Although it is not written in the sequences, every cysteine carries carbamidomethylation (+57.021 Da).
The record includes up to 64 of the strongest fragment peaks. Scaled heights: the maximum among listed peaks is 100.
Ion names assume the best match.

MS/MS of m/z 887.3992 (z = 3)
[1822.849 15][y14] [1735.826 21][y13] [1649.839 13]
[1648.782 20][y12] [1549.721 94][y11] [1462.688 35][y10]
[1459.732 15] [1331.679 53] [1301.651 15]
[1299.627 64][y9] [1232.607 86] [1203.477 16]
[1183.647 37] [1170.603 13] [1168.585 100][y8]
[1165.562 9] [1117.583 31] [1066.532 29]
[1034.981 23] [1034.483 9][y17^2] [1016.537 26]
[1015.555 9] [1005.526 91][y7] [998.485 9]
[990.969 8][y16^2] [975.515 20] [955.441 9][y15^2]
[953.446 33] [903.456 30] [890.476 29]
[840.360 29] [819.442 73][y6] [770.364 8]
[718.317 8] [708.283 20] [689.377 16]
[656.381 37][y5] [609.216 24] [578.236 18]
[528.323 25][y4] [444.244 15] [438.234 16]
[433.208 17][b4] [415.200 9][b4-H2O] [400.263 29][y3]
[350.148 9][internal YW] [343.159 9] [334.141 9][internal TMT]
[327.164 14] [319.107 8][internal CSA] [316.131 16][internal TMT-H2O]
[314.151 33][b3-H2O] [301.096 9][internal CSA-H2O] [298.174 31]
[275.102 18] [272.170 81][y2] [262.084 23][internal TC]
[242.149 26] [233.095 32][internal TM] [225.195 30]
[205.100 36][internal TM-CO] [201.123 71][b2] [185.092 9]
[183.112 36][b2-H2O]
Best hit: VTMTCSASSSVSYMYWYQQKPR
Probability: 99%
Modifications: only the fixed ones
Molecular formula: C116H174N30O36S3
Calculated monoisotopic mass: 2659.1869 Da
Bonds covered: 18 of 21
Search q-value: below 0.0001
Measured neutral mass: 2659.176 Da

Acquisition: Organism(s): Mus musculus. Sample conditions: material: whole brain lysate immunoprecipitate; treatment: control IgG IP; extract: gel plug in-gel tryptic digest. Proteolysis was carried out with trypsin. The peptides were measured on Q Exactive Plus.